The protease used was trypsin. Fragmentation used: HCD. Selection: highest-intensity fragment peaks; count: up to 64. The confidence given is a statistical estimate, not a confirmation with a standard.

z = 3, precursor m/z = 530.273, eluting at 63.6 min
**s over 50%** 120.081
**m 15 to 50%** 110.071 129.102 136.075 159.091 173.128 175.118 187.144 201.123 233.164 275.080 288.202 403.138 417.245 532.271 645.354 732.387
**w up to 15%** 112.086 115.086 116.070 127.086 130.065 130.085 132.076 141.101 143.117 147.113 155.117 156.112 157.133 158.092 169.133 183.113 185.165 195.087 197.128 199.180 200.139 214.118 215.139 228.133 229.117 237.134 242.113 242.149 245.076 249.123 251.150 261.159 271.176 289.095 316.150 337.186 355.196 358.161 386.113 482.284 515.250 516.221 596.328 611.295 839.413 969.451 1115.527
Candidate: NC(+57.02)QLLDLSLDELR
Confidence: 99%
Could also be: none in contention
Molecular formula: C66H113N19O24S; Calculated monoisotopic mass: 1587.7927 Da; Intensity explained: 35%; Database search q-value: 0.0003; Measured neutral mass: 1587.797 Da; Stretches of unproven order: N1-C2, L5-L7
What each peak is: 175.118 -> y1, 288.202 -> y2, 417.245 -> y3, 532.271 -> y4, 645.354 -> y5, 732.387 -> y6, 275.080 -> b2, 403.138 -> b3, 516.221 -> b4, 158.092 -> y1-NH3, 271.176 -> y2-NH3, 515.250 -> y4-NH3, 386.113 -> b3-NH3, 611.295 -> b5-H2O, 839.413 -> b7-H2O, 316.150 -> int(DLS), 358.161 -> int(LDE), 112.086 -> Imm-R-NH3